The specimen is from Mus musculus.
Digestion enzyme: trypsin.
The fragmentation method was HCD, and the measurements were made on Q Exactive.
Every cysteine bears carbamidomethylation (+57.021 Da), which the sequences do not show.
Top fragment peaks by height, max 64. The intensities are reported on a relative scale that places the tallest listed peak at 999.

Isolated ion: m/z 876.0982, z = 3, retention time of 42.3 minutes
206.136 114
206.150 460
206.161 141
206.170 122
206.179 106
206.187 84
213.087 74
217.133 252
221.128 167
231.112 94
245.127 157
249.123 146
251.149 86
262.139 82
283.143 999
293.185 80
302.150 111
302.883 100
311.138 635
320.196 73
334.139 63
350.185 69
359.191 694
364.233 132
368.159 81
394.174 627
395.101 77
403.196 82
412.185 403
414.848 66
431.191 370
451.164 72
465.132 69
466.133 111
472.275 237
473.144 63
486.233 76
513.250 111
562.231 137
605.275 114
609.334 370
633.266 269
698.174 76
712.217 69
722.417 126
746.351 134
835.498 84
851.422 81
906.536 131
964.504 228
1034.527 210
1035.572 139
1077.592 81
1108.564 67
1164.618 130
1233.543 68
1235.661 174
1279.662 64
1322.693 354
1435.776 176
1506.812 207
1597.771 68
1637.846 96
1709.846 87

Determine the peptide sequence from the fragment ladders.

Given a precursor m/z of 876.0982 and a charge of 3+, the neutral mass equals 2625.273 Da.

y ladder, read from the C-terminal end, beginning with water plus a proton (19.018):
y2 262.139: +243.121 = a mass that would fit D + K, or R + S
y3 359.191: +97.052 = P
y4 472.275: +113.084 = L/I
y5 609.334: +137.059 = H
y6 722.417: +113.083 = L/I
y7 835.498: +113.081 = L/I
y8 906.536: +71.038 = A
y9 1035.572: +129.036 = E
y10 1164.618: +129.046 = E
y11 1235.661: +71.043 = A
y12 1322.693: +87.032 = S
y13 1435.776: +113.083 = L/I
y14 1506.812: +71.036 = A
y15 1637.846: +131.034 = M
Step from the final y ion to the whole peptide (MH+): 988.43 = a gap, not read here

b series, read from the N-terminus, beginning at a proton (1.007):
b2 311.138: +310.131 = a mass that would fit F + Y
b3 412.185: +101.047 = T

Given the precursor mass, the b ion at 412.185 and the y ion at 1637.846 break bonds that are 577.26 apart: a gap, not read here

Result: <310.131>T<577.26>MALSAEEALLHLP<243.121>, incomplete where a mass is shown. I and L are not distinguished.

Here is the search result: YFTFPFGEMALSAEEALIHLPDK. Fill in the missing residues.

310.131 = YF (calculated 310.132)
577.26 = FPFGE (calculated 577.254)
243.121 = DK (calculated 243.122)
Total: 2625.283 Da calculated, 2625.273 Da from the precursor.

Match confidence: 99%
Marked peaks: [(283.143, "a2+"), (359.191, "y3+"), (311.138, "b2+"), (394.174, "b3-H2O+"), (412.185, "b3+"), (431.191, "int(PFGE)"), (609.334, "y5+"), (1322.693, "y12+"), (633.266, "int(PFGEMA)"), (217.133, "int(FP-CO)"), (472.275, "y4+"), (1034.527, "y19++"), (1506.812, "y14+"), (1435.776, "y13+"), (1235.661, "y11+"), (221.128, "int(FT-CO)"), (245.127, "int(FP)"), (249.123, "int(FT)"), (1035.572, "y9+"), (562.231, "int(PFGEM)"), (364.233, "int(LIH)"), (906.536, "y8+"), (1164.618, "y10+"), (722.417, "y6+"), (302.150, "int(PFG)"), (1637.846, "y15+"), (231.112, "int(FT-H2O)"), (251.149, "int(IH)"), (835.498, "y7+"), (262.139, "y2+"), (403.196, "int(MALS)"), (213.087, "int(PD)"), (334.139, "int(FGE)")]